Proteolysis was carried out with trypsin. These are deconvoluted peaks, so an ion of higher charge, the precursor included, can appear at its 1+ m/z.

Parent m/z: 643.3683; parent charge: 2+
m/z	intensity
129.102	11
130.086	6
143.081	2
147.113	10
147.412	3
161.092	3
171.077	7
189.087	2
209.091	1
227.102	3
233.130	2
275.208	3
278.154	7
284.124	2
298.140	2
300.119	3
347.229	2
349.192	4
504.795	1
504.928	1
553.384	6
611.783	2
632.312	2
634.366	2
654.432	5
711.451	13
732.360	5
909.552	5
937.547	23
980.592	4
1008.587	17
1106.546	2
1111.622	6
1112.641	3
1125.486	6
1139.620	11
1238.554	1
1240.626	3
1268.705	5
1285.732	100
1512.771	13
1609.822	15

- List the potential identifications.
  RIVALTGPEAMK 99%

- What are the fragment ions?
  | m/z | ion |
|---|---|
| 129.102 | y1-H2O |
| 130.086 | y1-NH3 |
| 147.113 | y1 |
| 278.154 | y2 |
| 284.124 | int GPE |
| 298.140 | int PEA |
| 347.229 | b7-H2O++ |
| 349.192 | y3 |
| 504.795 | b10++ |
| 553.384 | b5 |
| 632.312 | y6 |
| 634.366 | parent-H2O++ |
| 654.432 | b6 |
| 711.451 | b7 |
| 909.552 | a9 |
| 937.547 | b9 |
| 980.592 | a10 |
| 1008.587 | b10 |
| 1111.622 | y11-H2O |
| 1139.620 | b11 |
| 1285.732 | parent |

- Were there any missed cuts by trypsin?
  Yes, 1: after R1.

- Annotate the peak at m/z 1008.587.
  The peak at m/z 1008.587 is assigned to b10, which represents the first 10 residues (RIVALTGPEA), charge 1+.

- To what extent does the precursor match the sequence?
  Theoretical m/z 643.3685; mass error -0.3 ppm.

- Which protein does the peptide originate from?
  Alanine--tRNA ligase (LOC113501557, A0A7E5WDQ2, Trichoplusia ni), residues 751 to 762.